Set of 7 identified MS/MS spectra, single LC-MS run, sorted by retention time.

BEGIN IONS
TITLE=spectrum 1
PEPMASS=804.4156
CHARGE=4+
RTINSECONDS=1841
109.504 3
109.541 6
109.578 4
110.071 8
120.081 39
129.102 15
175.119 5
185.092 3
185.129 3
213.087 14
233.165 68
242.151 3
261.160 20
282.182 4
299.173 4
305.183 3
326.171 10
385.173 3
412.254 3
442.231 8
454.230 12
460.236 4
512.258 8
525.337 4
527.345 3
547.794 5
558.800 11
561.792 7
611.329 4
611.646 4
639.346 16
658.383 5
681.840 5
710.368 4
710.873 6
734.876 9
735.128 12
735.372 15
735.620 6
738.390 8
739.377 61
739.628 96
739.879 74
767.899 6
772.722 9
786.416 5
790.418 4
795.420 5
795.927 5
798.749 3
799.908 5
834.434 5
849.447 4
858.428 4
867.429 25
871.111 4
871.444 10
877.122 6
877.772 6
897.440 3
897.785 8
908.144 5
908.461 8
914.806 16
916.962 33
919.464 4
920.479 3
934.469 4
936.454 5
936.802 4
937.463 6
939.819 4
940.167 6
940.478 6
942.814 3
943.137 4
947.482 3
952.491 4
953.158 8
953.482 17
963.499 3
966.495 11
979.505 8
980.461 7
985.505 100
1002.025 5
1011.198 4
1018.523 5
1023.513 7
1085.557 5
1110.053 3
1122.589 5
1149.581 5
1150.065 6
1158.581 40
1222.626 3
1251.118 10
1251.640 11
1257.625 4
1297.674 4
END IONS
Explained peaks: 305.183 is y_3 +ASK | 790.418 is y_7 | 919.464 is y_8 +E | 460.236 is y_8++ | 681.840 is y_12++ | 738.390 is y_13++ +L | 867.429 is y_15++ +EE | 916.962 is y_16++ +V | 611.646 is y_16+++ | 966.495 is y_17++ +V | 1002.025 is y_18++ +A | 1110.053 is y_20++ +SE | 1158.581 is y_21++ +P | 772.722 is y_21+++ | 1222.626 is y_22++ +K | 1251.118 is y_23++ +G | 834.434 is y_23+++ | 877.122 is y_24+++ +Q | 914.806 is y_25+++ +L | 953.158 is y_26+++ +D | 985.505 is y_27+++ +P | 739.377 is y_27++++ | 261.160 is b_2 +FL | 1023.513 is b_28+++ | 129.102 is y_1-H2O | 858.428 is y_15-H2O++ | 908.461 is y_16-NH3++ | 1149.581 is y_21-H2O++ | 1150.065 is y_21-NH3++ | 233.165 is a_2 | 799.908 is p-H2O++++ | 185.092 is int(PS) | 185.129 is int(LA) | 213.087 is int(PD) | 242.151 is int(LQ) | 299.173 is int(LQG) | 326.171 is int(LPD) | 385.173 is int(PSEA) | 442.231 is int(KPSE) | 454.230 is int(PDLQ) | 639.346 is int(PDLQGK) | 110.071 is Imm-H | 120.081 is Imm-F | 739.628 is y_27++++ M+1 | 739.879 is y_27++++ M+2
Hits:
1) FLPDLQGKPSEAVVEELARTDEGYKHASK (99%)
Theoretical neutral mass: 3213.6306 Da
Matched intensity: 72%

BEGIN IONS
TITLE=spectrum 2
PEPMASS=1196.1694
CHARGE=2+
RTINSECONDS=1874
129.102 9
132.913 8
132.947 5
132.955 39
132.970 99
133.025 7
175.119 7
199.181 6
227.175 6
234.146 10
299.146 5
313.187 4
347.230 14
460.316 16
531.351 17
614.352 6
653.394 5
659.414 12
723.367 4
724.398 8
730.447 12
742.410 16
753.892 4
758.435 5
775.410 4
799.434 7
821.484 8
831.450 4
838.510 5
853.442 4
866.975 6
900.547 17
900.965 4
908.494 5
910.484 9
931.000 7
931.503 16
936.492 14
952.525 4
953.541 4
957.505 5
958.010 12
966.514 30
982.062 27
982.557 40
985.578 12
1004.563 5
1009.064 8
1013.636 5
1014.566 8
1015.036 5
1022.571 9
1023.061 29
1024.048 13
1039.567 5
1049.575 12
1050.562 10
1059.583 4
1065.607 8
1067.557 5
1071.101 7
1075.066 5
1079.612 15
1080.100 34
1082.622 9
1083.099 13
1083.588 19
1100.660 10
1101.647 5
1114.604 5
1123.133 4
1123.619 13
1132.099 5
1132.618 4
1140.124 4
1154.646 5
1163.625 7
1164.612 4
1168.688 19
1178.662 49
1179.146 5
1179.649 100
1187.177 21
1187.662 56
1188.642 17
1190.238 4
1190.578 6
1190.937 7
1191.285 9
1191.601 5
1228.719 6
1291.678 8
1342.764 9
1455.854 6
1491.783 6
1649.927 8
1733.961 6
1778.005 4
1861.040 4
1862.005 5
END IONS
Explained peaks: 234.146 is y_2 +SK | 347.230 is y_3 +I | 460.316 is y_4 +L | 531.351 is y_5 +A | 659.414 is y_6 +Q | 730.447 is y_7 +A | 900.547 is y_9 +GL | 1013.636 is y_10 +L | 1100.660 is y_11 +S | 1228.719 is y_12 +Q | 1342.764 is y_13 +N | 1455.854 is y_14 +L | 1649.927 is y_16 +GH | 1778.005 is y_17 +Q | 953.541 is y_18++ +K | 982.062 is y_19++ +G | 1039.567 is y_20++ +D | 1083.099 is y_21++ +S | 227.175 is b_2 +IL | 614.352 is b_6 | 742.410 is b_7 +Q | 799.434 is b_8 +G | 936.492 is b_9 +H | 1049.575 is b_10 +L | 1163.625 is b_11 +N | 1291.678 is b_12 +Q | 1491.783 is b_14 +SL | 831.450 is b_16++ +GL | 866.975 is b_17++ +A | 931.000 is b_18++ +Q | 966.514 is b_19++ +A | 1023.061 is b_20++ +L | 1079.612 is b_21++ +I | 1123.133 is b_22++ +S | 129.102 is y_1-H2O | 724.398 is b_7-H2O | 957.505 is b_19-H2O++ | 958.010 is b_19-NH3++ | 1014.566 is b_20-NH3++ | 1071.101 is b_21-NH3++ | 1114.604 is b_22-NH3++ | 199.181 is a_2 | 908.494 is a_9 | 1187.177 is p-H2O++ | 1187.662 is p-NH3++ | 313.187 is int(LAQ) | 931.503 is b_18++ M+1 | 982.557 is y_19++ M+1
Hits:
1) ILSDGKQGHLNQSLGLAQALISK (99%)
Theoretical neutral mass: 2390.3282 Da
Matched intensity: 47%
Organism: Akkermansia muciniphila

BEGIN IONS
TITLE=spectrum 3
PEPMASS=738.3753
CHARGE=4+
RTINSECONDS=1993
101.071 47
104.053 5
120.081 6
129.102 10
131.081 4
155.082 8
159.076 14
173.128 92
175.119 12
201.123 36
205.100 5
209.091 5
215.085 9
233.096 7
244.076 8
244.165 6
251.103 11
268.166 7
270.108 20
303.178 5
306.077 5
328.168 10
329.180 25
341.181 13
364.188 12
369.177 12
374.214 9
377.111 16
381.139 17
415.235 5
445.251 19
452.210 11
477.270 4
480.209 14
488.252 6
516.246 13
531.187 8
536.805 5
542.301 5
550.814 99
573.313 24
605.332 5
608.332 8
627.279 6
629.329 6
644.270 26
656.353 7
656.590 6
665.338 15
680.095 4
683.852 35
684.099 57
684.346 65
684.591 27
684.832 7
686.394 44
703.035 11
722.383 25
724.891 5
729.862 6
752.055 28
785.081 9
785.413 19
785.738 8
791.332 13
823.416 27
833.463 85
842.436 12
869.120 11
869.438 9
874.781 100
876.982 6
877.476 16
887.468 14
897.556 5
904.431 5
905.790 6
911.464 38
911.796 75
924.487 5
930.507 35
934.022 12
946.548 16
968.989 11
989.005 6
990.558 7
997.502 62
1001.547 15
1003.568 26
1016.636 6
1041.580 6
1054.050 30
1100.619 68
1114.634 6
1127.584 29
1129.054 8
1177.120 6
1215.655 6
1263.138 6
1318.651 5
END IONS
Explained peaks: 175.119 is y_1 +R | 1001.547 is y_8 | 536.805 is y_9++ +A | 605.332 is y_10++ +H | 722.383 is y_12++ +SF | 823.416 is y_14++ +SD | 887.468 is y_15++ +K | 968.989 is y_16++ +Y | 997.502 is y_17++ +G | 665.338 is y_17+++ | 1054.050 is y_18++ +I | 703.035 is y_18+++ | 1127.584 is y_19++ +F | 752.055 is y_19+++ | 1177.120 is y_20++ +V | 785.081 is y_20+++ | 1263.138 is y_22++ +GD | 842.436 is y_22+++ | 874.781 is y_23+++ +P | 201.123 is b_2 +TV | 329.180 is b_3 +Q | 989.005 is y_17-NH3++ | 173.128 is a_2 | 270.108 is int(PGD) | 369.177 is int(PGDV) | 516.246 is int(PGDVF) | 629.329 is int(PGDVFI) | 101.071 is Imm-Q | 120.081 is Imm-F | 785.413 is y_20+++ M+1
Hits:
1) TVQPGDVFIGYKSDSFHANGWSLIRR (90%)
Theoretical neutral mass: 2949.4886 Da
Matched intensity: 38%
Organism: Akkermansia muciniphila
Probably mixed in: ASCDPGLFLQAAQR/2 at m/z 738.87, with 159.076 is b_2 | 303.178 is y_2 | 374.214 is y_3 | 377.111 is b_4 | 445.251 is y_4 | 531.187 is b_6 | 573.313 is y_5 | 644.270 is b_7 | 686.394 is y_6 | 833.463 is y_7 | 946.548 is y_8 | 1003.568 is y_9 | 1100.619 is y_10 | 1215.655 is y_11 | 1318.651 is y_12

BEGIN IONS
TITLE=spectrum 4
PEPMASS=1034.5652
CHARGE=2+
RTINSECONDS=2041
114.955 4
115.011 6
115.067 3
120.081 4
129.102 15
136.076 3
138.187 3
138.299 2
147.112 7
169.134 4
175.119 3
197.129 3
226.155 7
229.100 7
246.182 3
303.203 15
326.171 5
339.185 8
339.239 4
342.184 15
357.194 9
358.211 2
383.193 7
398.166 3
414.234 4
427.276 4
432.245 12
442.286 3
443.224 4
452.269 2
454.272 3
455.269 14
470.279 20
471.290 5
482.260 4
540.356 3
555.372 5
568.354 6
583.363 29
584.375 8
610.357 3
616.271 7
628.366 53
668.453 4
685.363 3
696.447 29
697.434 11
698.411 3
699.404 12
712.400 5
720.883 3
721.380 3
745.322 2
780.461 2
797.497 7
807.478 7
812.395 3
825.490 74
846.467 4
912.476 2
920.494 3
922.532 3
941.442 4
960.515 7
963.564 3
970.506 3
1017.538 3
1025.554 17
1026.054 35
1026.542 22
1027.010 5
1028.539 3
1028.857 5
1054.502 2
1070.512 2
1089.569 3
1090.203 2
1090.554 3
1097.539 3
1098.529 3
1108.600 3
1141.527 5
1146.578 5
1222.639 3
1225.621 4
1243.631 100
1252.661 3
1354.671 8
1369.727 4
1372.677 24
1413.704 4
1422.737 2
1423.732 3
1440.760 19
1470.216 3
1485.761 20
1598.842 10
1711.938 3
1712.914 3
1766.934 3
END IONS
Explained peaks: 147.112 is y_1 +K | 246.182 is y_2 +V | 303.203 is y_3 +G | 432.245 is y_4 +E | 628.366 is y_6 +PV | 699.404 is y_7 +A | 846.467 is y_8 +F | 960.515 is y_9 +N | 1089.569 is y_10 +E | 1146.578 is y_11 +G | 1243.631 is y_12 +P | 1372.677 is y_13 +E | 1485.761 is y_14 +L | 1598.842 is y_15 +L | 1711.938 is y_16 +L | 970.506 is y_18++ +PM | 226.155 is b_2 +KP | 357.194 is b_3 +M | 470.279 is b_4 +L | 583.363 is b_5 +L | 696.447 is b_6 +L | 825.490 is b_7 +E | 922.532 is b_8 +P | 1108.600 is b_10 +GE | 1222.639 is b_11 +N | 1369.727 is b_12 +F | 685.363 is b_12++ | 1440.760 is b_13 +A | 720.883 is b_13++ | 129.102 is y_1-H2O | 414.234 is y_4-H2O | 610.357 is y_6-H2O | 1225.621 is y_12-H2O | 1354.671 is y_13-H2O | 339.185 is b_3-H2O | 452.269 is b_4-H2O | 807.478 is b_7-H2O | 1422.737 is b_13-H2O | 1423.732 is b_13-NH3 | 442.286 is a_4 | 555.372 is a_5 | 668.453 is a_6 | 797.497 is a_7 | 1025.554 is p-H2O++ | 1026.054 is p-NH3++ | 169.134 is int(PV-CO) | 197.129 is int(PV) | 229.100 is int(PM) | 326.171 is int(PVE) | 342.184 is int(PML) | 383.193 is int(PVEG) | 398.166 is int(PGEN) | 455.269 is int(PMLL) | 482.260 is int(PVEGV) | 568.354 is int(PMLLL) | 616.271 is int(PGENFA) | 120.081 is Imm-F | 721.380 is b_13++ M+1
Hits:
1) KPMLLLEPGENFAPVEGVK (99%)
Theoretical neutral mass: 2067.1074 Da
Matched intensity: 80%
Organism: Akkermansia muciniphila

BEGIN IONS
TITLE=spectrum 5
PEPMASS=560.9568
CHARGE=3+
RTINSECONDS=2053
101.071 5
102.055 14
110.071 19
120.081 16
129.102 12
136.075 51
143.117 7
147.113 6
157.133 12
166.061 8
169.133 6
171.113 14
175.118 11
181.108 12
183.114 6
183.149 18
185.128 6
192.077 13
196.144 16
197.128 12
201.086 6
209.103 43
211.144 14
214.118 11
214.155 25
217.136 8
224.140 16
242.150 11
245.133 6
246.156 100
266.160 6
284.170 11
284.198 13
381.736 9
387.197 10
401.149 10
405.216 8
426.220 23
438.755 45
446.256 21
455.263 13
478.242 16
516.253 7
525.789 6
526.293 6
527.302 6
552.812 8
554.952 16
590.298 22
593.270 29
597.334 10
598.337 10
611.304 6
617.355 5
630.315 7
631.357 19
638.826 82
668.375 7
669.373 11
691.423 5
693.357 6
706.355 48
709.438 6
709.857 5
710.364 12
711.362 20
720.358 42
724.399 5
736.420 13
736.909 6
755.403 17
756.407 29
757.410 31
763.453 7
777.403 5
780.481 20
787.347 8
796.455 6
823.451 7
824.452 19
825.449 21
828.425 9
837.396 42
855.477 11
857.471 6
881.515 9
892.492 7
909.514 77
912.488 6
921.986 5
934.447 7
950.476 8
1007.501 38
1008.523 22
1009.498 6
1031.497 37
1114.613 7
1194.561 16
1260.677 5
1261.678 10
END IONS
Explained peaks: 175.118 is y_1 +R | 246.156 is y_2 +A | 438.755 is y_7++ | 590.298 is y_10++ +GMD | 638.826 is y_11++ +P | 426.220 is y_11+++ | 720.358 is y_12++ +Y | 242.150 is b_2 +QL | 405.216 is b_3 +Y | 630.315 is y_11-NH3++ | 224.140 is b_2-H2O | 787.347 is b_7-H2O | 101.071 is a_1 | 214.155 is a_2 | 554.952 is p-H2O+++ | 401.149 is int(PGMD) | 120.081 is Imm-F | 136.075 is Imm-Y
Hits:
1) QLYPGMDFRVLDAR (90%)
Theoretical neutral mass: 1679.8454 Da
Matched intensity: 31%
Organism: Akkermansia muciniphila
Probably mixed in: AHPLFSGLVSAALEHK/3 at m/z 559.64, with 147.113 is y_1 | 209.103 is b_2 | 284.170 is y_2 | 597.334 is y_5 | 668.375 is y_6 | 710.364 is b_7 | 755.403 is y_7 | 823.451 is b_8

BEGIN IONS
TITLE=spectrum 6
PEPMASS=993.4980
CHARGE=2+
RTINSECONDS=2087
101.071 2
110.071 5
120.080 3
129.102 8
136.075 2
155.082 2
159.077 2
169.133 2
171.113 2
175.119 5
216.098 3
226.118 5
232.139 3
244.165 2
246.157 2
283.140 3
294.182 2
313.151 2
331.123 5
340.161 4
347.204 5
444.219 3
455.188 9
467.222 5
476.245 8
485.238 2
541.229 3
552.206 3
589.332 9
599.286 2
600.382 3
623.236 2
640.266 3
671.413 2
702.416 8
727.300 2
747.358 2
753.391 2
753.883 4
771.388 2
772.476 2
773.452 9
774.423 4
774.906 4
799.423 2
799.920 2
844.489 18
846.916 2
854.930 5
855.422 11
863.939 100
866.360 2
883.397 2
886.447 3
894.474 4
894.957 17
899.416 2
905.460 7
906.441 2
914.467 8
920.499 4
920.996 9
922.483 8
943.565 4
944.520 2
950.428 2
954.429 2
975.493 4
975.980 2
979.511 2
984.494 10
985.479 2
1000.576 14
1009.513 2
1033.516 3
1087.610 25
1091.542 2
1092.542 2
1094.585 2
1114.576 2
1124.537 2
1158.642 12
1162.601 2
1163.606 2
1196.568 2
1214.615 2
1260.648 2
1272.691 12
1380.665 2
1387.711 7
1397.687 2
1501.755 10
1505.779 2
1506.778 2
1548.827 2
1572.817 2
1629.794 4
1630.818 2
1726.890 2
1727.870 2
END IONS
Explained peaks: 175.119 is y_1 +R | 246.157 is y_2 +A | 347.204 is y_3 +T | 476.245 is y_4 +E | 589.332 is y_5 +L | 702.416 is y_6 +L | 773.452 is y_7 +A | 844.489 is y_8 +A | 943.565 is y_9 +V | 1000.576 is y_10 +G | 1087.610 is y_11 +S | 1158.642 is y_12 +A | 1272.691 is y_13 +N | 1387.711 is y_14 +D | 1501.755 is y_15 +N | 1572.817 is y_16 +A | 1629.794 is y_17 +G | 1726.890 is y_18 +P | 863.939 is y_18++ | 914.467 is y_19++ +T | 159.077 is b_2 +TG | 485.238 is b_6 | 599.286 is b_7 +N | 1397.687 is b_16 | 854.930 is y_18-H2O++ | 855.422 is y_18-NH3++ | 905.460 is y_19-H2O++ | 467.222 is b_6-H2O | 1380.665 is b_16-NH3 | 984.494 is p-H2O++ | 155.082 is int(PG) | 171.113 is int(VA) | 216.098 is int(ASG) | 226.118 is int(PGA) | 313.151 is int(GTPG) | 340.161 is int(PGAN) | 455.188 is int(PGAND)
Hits:
1) TGTPGANDNASGVAALLETAR (99%)
Theoretical neutral mass: 1984.9814 Da
Matched intensity: 65%
Organism: Akkermansia muciniphila

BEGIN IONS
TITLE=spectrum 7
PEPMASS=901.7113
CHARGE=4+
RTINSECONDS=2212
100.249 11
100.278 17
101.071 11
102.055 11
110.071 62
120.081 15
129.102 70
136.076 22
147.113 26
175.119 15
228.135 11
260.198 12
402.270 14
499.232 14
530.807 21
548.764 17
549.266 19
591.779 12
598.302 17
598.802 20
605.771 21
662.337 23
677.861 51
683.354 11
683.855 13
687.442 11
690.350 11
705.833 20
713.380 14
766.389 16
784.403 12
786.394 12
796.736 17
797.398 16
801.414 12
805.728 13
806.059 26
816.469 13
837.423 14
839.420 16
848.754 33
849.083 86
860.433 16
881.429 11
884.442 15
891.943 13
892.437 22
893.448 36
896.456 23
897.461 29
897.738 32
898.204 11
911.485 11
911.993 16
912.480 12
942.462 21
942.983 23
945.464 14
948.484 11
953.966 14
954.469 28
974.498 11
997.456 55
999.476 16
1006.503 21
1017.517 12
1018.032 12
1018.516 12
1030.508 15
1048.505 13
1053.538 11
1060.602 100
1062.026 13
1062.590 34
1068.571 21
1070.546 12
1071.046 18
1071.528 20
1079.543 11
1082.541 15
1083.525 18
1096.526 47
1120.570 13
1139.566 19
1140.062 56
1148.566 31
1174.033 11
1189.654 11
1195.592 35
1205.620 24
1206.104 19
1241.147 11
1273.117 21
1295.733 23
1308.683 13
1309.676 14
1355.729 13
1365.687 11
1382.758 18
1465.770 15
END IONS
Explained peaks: 147.113 is y_1 +K | 260.198 is y_2 +I | 402.270 is y_4 +AA | 687.442 is y_7 +TAI | 816.469 is y_8 +E | 1060.602 is y_10 +PF | 530.807 is y_10++ | 1189.654 is y_11 +E | 891.943 is y_16++ | 942.462 is y_17++ +T | 1006.503 is y_18++ +K | 1070.546 is y_19++ +Q | 1148.566 is y_21++ +GV | 662.337 is b_5 | 997.456 is b_8 +YGD | 499.232 is b_8++ | 1096.526 is b_9 +V | 548.764 is b_9++ | 1195.592 is b_10 +V | 598.302 is b_10++ | 1308.683 is b_11 +L | 1365.687 is b_12 +G | 683.354 is b_12++ | 911.485 is b_16++ | 1017.517 is b_18++ +PD | 1139.566 is b_20++ +ED | 805.728 is b_21+++ +H | 848.754 is b_22+++ +E | 1030.508 is b_27+++ | 129.102 is y_1-H2O | 1309.676 is y_12-NH3 | 1062.026 is y_19-NH3++ | 1140.062 is y_21-NH3++ | 897.461 is p-NH3++++ | 228.135 is int(VQ) | 101.071 is Imm-Q | 102.055 is Imm-E | 110.071 is Imm-H | 120.081 is Imm-F | 136.076 is Imm-Y | 549.266 is b_9++ M+1 | 598.802 is b_10++ M+1 | 683.855 is b_12++ M+1 | 806.059 is b_21+++ M+1 | 849.083 is b_22+++ M+1 | 892.437 is y_16++ M+1 | 911.993 is b_16++ M+1 | 1071.046 is y_19++ M+1
Hits:
1) RFVQMYGDVVLGVQKTPDEDHEPFETAIAAIK (99%)
Theoretical neutral mass: 3602.8079 Da
Matched intensity: 57%
Organism: Akkermansia muciniphila

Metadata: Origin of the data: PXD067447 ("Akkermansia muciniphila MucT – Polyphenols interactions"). Organism: Akkermansia muciniphila ATCC BAA-835. Experimental condition: strain: MucT (ATCC BAA-835); material: cells; medium: basal medium; treatment: vehicle control; time: 21 h. Proteins were cut into peptides with trypsin. Acquisition details: instrument Orbitrap Exploris 480, fragmentation HCD.